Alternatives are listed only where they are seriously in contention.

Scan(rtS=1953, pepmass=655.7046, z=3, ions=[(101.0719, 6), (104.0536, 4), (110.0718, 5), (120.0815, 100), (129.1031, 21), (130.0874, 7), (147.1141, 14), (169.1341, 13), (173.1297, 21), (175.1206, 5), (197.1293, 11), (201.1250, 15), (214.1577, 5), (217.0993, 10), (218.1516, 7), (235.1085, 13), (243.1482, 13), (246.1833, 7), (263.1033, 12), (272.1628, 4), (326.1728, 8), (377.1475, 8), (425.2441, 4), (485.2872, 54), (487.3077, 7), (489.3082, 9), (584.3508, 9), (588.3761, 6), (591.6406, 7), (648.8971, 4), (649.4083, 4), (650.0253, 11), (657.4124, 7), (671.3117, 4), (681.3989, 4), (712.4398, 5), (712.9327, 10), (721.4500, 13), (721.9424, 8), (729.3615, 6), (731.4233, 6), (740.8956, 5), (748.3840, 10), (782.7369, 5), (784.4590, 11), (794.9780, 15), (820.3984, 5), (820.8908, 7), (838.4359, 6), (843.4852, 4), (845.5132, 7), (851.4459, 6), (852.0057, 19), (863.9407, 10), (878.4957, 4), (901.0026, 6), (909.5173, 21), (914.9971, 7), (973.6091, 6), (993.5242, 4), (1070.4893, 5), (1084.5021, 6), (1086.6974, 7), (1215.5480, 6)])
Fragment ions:
101.0719: imm. Q
120.0815: imm. F
129.1031: y1-H2O
130.0874: y1-NH3
147.1141: y1
201.1250: y2-NH3
218.1516: y2
235.1085: a2
263.1033: b2
272.1628: int ASL
377.1475: b3
487.3077: y9++
489.3082: y5
588.3761: y6
648.8971: y12-NH3++
650.0253: precursor-NH3+++
657.4124: y12++
712.4398: y13-H2O++
712.9327: y13-NH3++
721.4500: y13++
794.9780: y14++
843.4852: y15-NH3++
845.5132: y8
852.0057: y15++
901.0026: b16-H2O++
909.5173: y16++
973.6091: y9
1086.6974: y10
Leading candidate: FDNFQQVIKEKVASLAK
Confidence: very high, 99%
Mods: none
Theoretical neutral mass: 1964.0731 Da
Precursor mass error: +9.6 ppm
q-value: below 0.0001
Residues whose order the peaks leave open: Q6-V7, E10-K11, A13-L15
Probable second peptide in the scan: QLENPDKFDFFVPAAAR (3+), giving y1 175.1206, y5 485.2872, y7 731.4233, y8 878.4957, y9 993.5242

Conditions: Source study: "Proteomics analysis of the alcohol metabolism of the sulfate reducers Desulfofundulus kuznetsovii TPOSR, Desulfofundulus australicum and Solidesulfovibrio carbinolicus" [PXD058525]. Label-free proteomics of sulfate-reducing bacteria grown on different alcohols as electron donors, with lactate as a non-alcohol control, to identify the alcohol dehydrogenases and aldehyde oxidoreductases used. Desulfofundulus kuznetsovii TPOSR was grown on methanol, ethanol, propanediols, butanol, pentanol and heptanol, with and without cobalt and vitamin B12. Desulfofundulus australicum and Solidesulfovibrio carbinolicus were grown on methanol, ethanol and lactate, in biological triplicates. Experimental condition: material: cells; genotype: wild type; treatment: electron donor: ethanol; dose: 20 mM; medium: sulfate basal medium with cobalt and vitamin B12; time: mid-exponential phase. Protein digestion was performed with trypsin. Run on Orbitrap Exploris 480, fragmented with HCD.